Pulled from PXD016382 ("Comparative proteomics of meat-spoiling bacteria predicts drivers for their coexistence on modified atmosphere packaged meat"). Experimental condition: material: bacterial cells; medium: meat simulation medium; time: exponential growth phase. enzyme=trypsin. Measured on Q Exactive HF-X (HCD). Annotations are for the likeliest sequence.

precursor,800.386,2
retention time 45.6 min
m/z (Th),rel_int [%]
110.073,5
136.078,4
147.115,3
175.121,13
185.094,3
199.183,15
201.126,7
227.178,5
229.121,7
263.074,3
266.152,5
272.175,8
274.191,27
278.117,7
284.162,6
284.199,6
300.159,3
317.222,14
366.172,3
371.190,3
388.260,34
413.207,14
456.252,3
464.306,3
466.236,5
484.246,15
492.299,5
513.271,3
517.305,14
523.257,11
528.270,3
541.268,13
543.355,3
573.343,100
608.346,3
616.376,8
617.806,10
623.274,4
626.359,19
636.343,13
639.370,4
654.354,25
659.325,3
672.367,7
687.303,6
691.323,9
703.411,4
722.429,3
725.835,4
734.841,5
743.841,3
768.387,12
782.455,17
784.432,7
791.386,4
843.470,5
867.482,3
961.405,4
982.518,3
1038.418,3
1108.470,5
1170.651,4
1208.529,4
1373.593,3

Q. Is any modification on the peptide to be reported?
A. Yep: deamidation on N9 and oxidation on M12.

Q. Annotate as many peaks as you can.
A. 199.183 [a2] | 768.387 [parent-CH4SO++] | 617.806 [b11++] | 691.323 [b12++] | 201.126 [y2-H2O] | 687.303 [y12++] | 284.199 [b3] | 227.178 [b2] | 734.841 [b13++] | 492.299 [b5] | 110.073 [Imm-H] | 1108.470 [y9] | 725.835 [b13-H2O++] | 791.386 [parent-H2O++] | 623.274 [y10++] | 961.405 [y8] | 639.370 [b6] | 464.306 [a5] | 743.841 [y13++] | 982.518 [b9] | 1373.593 [y12] | 366.172 [y3] | 867.482 [b8]

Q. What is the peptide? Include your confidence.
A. LIGAHFVEN(+0.98)HDM(+15.99)SL
Confidence: 98%

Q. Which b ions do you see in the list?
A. b2, b3, b5, b6, b8, b9, b11, b12 and b13.

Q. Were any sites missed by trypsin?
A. Missed cleavages: none.

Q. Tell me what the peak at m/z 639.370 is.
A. m/z 639.370 represents b6, namely the first 6 residues (LIGAHF), charge 1+.

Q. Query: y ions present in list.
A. y3, y8, y9, y10, y12 and y13.